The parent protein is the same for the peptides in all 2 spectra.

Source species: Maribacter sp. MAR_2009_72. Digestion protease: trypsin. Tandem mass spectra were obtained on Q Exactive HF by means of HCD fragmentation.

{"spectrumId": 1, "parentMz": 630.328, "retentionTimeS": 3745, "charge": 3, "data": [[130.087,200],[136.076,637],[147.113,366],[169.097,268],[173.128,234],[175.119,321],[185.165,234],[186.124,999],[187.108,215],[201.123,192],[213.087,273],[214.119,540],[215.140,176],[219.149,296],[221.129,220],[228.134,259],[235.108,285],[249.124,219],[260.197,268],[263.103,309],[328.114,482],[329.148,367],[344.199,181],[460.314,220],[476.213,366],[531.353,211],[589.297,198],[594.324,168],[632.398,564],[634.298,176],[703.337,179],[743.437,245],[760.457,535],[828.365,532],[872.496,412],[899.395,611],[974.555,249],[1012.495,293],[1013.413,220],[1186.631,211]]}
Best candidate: NVDFINPDDVQTATVLK - 0.99
Annotated peaks: y1-NH3 at 130.087, y1 at 147.113, int(TV-CO) at 173.128, a2 at 186.124, int(TV) at 201.123, int(PD) at 213.087, b2 at 214.119, int(IN) at 228.134, int(DF-CO) at 235.108, y2 at 260.197, int(DF) at 263.103, int(PDD) at 328.114, b3 at 329.148, y4 at 460.314, b4 at 476.213, y5 at 531.353, b5 at 589.297, y6 at 632.398, b6 at 703.337, y7-NH3 at 743.437, y7 at 760.457, y9 at 974.555, b9-NH3 at 1013.413, y11 at 1186.631

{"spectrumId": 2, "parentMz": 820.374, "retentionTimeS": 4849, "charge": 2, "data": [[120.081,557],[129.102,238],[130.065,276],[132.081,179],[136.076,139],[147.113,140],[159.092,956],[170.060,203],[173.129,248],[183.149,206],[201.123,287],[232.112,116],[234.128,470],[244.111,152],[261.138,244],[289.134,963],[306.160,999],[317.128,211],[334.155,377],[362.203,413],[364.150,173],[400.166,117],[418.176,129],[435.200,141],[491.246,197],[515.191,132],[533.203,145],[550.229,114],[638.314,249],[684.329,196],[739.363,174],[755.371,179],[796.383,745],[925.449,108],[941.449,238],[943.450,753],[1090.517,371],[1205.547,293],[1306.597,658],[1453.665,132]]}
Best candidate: WFTDFFGTFEGSAK - 0.99
Annotated peaks: imm F at 120.081, y1-H2O at 129.102, y1 at 147.113, imm W at 159.092, y2-NH3 at 201.123, a2 at 306.160, b2 at 334.155, y4 at 362.203, int(FTD) at 364.150, b3 at 435.200, y5 at 491.246, b4 at 550.229, y6 at 638.314, y7 at 739.363, y8 at 796.383, y9-H2O at 925.449, y9 at 943.450, y10 at 1090.517, y11 at 1205.547, y12 at 1306.597, y13 at 1453.665

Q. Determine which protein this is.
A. TonB-dependent receptor (V1I91_14010, A0ABU7IW86, Maribacter cobaltidurans).

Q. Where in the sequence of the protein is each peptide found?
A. NVDFINPDDVQTATVLK (216-232), WFTDFFGTFEGSAK (972-985).

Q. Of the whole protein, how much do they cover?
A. Covered residues: 31/1103 (3%).